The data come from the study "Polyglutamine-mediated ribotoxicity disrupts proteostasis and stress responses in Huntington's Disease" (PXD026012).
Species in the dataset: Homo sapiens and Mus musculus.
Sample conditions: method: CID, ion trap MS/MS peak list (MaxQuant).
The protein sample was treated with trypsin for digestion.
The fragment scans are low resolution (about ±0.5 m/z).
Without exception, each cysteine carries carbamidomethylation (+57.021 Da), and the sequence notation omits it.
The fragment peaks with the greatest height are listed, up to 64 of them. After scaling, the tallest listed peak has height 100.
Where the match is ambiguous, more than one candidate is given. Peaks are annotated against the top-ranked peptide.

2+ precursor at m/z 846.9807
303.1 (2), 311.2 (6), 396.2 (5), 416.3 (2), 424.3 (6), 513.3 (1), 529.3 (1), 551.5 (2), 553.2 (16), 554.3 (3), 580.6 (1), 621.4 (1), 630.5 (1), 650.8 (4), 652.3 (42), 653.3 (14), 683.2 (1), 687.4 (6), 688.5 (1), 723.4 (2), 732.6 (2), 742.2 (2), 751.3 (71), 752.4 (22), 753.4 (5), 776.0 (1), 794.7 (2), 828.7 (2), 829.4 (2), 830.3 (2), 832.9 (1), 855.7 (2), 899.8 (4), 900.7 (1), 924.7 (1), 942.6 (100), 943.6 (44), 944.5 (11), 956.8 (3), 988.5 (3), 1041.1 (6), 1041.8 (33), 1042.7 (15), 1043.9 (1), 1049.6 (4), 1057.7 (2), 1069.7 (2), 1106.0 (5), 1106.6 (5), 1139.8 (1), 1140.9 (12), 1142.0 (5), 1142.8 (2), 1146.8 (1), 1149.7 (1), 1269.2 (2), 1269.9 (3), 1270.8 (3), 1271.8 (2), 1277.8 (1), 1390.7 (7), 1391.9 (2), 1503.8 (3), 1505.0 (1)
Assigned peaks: -
Ranked matches: unidentified